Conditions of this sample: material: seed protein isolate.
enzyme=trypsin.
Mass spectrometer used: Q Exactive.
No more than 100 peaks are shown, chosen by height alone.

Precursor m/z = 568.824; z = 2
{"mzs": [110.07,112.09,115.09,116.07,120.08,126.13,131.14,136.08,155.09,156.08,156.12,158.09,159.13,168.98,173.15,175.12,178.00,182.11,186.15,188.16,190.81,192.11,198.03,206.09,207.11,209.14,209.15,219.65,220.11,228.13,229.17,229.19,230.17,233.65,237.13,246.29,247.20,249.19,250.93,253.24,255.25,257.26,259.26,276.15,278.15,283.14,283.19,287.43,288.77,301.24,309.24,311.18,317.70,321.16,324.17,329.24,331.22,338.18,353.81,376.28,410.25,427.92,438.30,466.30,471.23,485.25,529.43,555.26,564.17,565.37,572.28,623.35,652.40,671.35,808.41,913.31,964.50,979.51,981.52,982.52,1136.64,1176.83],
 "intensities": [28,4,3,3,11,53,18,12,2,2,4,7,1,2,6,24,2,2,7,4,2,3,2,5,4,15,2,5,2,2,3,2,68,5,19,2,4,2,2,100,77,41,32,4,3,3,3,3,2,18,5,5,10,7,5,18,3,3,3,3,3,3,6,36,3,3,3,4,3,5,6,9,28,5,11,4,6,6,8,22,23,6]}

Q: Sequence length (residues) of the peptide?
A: 7 amino acid residues.

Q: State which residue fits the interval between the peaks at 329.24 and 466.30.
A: The distance between the peaks is 137.06, which fits the residue mass of histidine (H), 137.06.

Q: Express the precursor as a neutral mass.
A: By the relation M = (m/z − 1.00728) × 2, M is 1135.633 Da.

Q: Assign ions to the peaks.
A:
m/z 175.12: y1 +R
m/z 338.18: y2 +Y
m/z 485.25: y3 +F
m/z 572.28: y4 +S
m/z 671.35: y5 +V
m/z 808.41: y6 +H
m/z 329.24: b1 +(+229.16)-V
m/z 466.30: b2 +H
m/z 565.37: b3 +V
m/z 652.40: b4 +S
m/z 158.09: y1-NH3
m/z 321.16: y2-NH3
m/z 555.26: y4-NH3
m/z 317.70: b4-H2O++
m/z 301.24: a1
m/z 438.30: a2
m/z 1136.64: prec
m/z 324.17: int HVS
m/z 471.23: int HVSF
m/z 110.07: immonium H
m/z 112.09: immonium R-NH3
m/z 120.08: immonium F
m/z 136.08: immonium Y
m/z 230.17: cleaved tag
m/z 126.13: reporter ion
m/z 131.14: reporter ion

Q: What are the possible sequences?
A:
* (+229.16)-VHVSFYR [99%]

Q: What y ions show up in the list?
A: y1, y2, y3, y4, y5 and y6.

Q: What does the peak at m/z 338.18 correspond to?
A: The peak at m/z 338.18 is assigned to y2, which represents the last 2 residues (YR), charge 1+.